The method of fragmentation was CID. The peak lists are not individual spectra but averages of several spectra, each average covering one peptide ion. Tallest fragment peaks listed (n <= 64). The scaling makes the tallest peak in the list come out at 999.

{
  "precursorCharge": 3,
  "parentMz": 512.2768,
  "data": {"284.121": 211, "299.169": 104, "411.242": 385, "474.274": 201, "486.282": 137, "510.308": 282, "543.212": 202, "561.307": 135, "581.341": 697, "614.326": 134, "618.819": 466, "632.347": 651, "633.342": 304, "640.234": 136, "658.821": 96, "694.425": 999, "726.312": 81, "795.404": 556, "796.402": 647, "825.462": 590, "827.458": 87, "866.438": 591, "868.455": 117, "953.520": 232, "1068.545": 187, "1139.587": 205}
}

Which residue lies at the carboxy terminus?
Arginine [R].

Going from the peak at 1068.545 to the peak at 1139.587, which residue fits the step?
Difference 71.042, in line with alanine (A) (residue mass 71.037).

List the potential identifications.
AINPADQMIAVHVR [high]

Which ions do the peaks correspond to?
284.12 (internal PAD), 299.17 (b3), 411.24 (y3), 510.31 (y4), 543.21 (internal PADQM), 581.34 (y5), 618.82 (y11²⁺), 694.43 (y6), 825.46 (y7), 953.52 (y8), 1068.55 (y9), 1139.59 (y10)